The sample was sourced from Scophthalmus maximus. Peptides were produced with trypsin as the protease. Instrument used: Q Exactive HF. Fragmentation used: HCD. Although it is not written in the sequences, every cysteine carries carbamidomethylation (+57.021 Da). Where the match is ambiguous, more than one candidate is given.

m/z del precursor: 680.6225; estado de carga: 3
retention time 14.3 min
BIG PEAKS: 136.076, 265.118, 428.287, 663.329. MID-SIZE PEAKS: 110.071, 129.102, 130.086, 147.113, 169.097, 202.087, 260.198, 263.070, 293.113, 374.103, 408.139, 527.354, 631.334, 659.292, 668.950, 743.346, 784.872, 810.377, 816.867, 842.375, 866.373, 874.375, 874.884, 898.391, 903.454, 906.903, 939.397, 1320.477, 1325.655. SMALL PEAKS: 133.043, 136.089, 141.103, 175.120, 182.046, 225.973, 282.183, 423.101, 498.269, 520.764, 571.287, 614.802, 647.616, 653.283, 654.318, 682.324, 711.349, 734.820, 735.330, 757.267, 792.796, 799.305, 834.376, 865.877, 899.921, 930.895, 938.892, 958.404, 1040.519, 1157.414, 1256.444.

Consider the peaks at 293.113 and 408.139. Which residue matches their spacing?
It works out to 115.026, which fits aspartate (D) (residue mass 115.027).

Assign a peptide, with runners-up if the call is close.
  YEDM[+15.9949]CPSTHNM[+15.9949]DVPAIK, near certain

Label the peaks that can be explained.
147.113 = y1, 260.198 = y2, 428.287 = y4, 527.354 = y5, 903.454 = y8, 1040.519 = y9, 520.764 = y9^2+, 571.287 = y10^2+, 614.802 = y11^2+, 1325.655 = y12, 663.329 = y12^2+, 743.346 = y13^2+, 816.867 = y14^2+, 874.375 = y15^2+, 938.892 = y16^2+, 293.113 = b2, 408.139 = b3, 129.102 = y1-H2O, 130.086 = y1-NH3, 631.334 = y12-CH4SO^2+, 654.318 = y12-H2O^2+, 711.349 = y13-CH4SO^2+, 842.375 = y15-CH4SO^2+, 906.903 = y16-CH4SO^2+, 265.118 = a2, 659.292 = p-CH4SO^3+, 141.103 = internal-PA-CO, 169.097 = internal-PA, 263.070 = internal-DM[+15.9949], 282.183 = internal-PAI, 423.101 = internal-DM[+15.9949]C, 110.071 = Imm-H, 133.043 = Imm-C(cam), 136.076 = Imm-Y, 874.884 = y15^2+ isotope, 939.397 = y16^2+ isotope

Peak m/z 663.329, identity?
The ion y12^2+ gives the peak at m/z 663.329; it corresponds to the last 12 residues (PSTHNMDVPAIK), charge 2+.

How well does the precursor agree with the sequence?
The calculated m/z comes out at 680.6218, for an error of +1.1 ppm.

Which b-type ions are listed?
b2 and b3.